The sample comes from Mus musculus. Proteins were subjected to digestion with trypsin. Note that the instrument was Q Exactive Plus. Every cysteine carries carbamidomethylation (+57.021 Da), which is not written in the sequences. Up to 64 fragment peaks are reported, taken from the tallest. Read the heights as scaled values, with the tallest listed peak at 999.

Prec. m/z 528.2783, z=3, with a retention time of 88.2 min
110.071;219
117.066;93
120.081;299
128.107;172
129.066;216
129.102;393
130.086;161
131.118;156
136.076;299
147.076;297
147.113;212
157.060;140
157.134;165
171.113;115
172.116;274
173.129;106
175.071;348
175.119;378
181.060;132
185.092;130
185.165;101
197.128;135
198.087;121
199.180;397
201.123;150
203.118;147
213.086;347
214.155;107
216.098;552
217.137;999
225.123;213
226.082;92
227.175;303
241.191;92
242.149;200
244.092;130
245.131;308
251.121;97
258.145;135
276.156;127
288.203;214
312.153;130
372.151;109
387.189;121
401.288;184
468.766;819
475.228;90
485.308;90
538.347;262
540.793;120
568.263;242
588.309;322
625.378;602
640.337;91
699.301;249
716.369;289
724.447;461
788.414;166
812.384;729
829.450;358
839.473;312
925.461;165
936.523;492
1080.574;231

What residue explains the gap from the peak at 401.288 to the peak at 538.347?
The gap is 137.059, which matches histidine (H), residue mass 137.059.

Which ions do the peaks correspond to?
175.119 y1 | 288.203 y2 | 401.288 y3 | 538.347 y4 | 625.378 y5 | 724.447 y6 | 839.473 y7 | 936.523 y8 | 468.766 y8(2+) | 1080.574 y10 | 540.793 y10(2+) | 175.071 b2 | 157.060 b2-18 | 244.092 b3-18 | 372.151 b4-18 | 147.076 a2 | 258.145 int LGS | 312.153 int PDV | 110.071 imm(H)

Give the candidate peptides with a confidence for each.
SSSQLGSPDVSHLIR, 99%

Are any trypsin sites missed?
There are none.

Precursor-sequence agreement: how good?
The expected m/z is 528.2776, making the error +1.3 ppm.

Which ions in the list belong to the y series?
y1, y2, y3, y4, y5, y6, y7, y8 and y10.

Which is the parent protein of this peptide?
Protein TANC2 (Tanc2, A2A690), residues 1742 to 1756.